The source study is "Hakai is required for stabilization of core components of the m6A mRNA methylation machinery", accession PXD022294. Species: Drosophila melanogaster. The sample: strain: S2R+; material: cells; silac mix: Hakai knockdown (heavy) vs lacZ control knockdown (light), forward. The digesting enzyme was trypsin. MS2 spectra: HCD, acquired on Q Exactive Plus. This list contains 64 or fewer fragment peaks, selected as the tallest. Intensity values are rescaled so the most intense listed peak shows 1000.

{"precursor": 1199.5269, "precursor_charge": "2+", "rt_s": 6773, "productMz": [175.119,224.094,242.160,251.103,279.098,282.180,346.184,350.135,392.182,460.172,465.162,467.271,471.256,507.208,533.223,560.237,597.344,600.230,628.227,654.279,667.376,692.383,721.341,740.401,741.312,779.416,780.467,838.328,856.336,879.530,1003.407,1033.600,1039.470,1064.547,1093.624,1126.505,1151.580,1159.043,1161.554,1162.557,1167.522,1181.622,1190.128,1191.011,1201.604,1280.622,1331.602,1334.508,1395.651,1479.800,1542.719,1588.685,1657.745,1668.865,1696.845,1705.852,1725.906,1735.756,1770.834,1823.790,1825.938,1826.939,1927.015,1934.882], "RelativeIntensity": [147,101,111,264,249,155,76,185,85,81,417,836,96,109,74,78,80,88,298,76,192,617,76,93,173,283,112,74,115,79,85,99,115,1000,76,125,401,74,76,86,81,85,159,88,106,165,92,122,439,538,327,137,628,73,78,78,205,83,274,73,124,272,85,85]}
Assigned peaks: [(242.160, "y2"), (251.103, "a2"), (279.098, "b2"), (350.135, "b3"), (392.182, "DYL internal"), (465.162, "b4"), (467.271, "y4"), (507.208, "DYLD internal"), (600.230, "a5"), (628.227, "b5"), (692.383, "y6"), (741.312, "b6"), (779.416, "y7"), (838.328, "b7-H2O"), (856.336, "b7"), (1003.407, "b8"), (1064.547, "y10"), (1151.580, "y11"), (1191.011, "precursor-NH3 2+"), (1280.622, "y12"), (1334.508, "b11"), (1395.651, "y13"), (1542.719, "y14"), (1657.745, "y15"), (1770.834, "y16")]
Best hit: DYADYLDFDESPSTSPQPQSK(+8), 99%
Formula: C98[13C]6H148N22[15N]2O41; Calculated mass: 2397.0376 Da; Error: +0.7 ppm; Intensity explained: 62%; Backbone bonds with an ion: 14 of 20; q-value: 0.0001; Precursor neutral mass: 2397.039 Da